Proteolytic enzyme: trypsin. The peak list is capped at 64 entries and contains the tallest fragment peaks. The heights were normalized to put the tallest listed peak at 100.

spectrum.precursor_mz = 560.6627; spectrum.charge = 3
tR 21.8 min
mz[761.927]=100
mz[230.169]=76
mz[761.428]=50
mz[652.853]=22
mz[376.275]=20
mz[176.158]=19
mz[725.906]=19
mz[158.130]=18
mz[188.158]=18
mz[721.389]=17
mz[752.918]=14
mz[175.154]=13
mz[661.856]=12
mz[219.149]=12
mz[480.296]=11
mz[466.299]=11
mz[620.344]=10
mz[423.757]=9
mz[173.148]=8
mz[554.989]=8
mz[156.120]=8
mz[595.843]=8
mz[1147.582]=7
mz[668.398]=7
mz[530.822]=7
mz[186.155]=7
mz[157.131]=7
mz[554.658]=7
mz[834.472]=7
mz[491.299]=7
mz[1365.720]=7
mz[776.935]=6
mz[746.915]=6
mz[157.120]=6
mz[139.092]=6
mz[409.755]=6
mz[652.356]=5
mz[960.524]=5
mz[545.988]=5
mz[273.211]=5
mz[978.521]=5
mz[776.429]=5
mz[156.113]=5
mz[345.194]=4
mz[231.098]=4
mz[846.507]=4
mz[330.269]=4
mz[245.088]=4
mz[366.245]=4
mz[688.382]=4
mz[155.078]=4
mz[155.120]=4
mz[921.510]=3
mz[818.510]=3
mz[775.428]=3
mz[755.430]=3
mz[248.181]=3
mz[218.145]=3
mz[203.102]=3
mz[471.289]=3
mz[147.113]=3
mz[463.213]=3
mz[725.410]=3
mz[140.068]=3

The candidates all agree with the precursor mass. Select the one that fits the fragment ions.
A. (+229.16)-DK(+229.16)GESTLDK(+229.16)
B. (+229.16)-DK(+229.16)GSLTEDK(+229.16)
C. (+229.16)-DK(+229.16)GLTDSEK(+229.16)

Candidate B, (+229.16)-DK(+229.16)GSLTEDK(+229.16). b and y ion matches: 7 for A, 14 for B and 6 for C.

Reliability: near certain
Peak annotations: 230.17 -> whole tag; 345.19 -> b1; 376.28 -> y1; 423.76 -> b4++; 471.29 -> b5-H2O++; 480.30 -> b5++; 491.30 -> y2; 530.82 -> b6++; 554.66 -> prec-H2O+++; 554.99 -> prec-NH3+++; 620.34 -> y3; 652.85 -> b8++; 668.40 -> y8++; 721.39 -> y4; 818.51 -> a4; 834.47 -> y5; 846.51 -> b4; 921.51 -> y6; 960.52 -> y7-H2O; 978.52 -> y7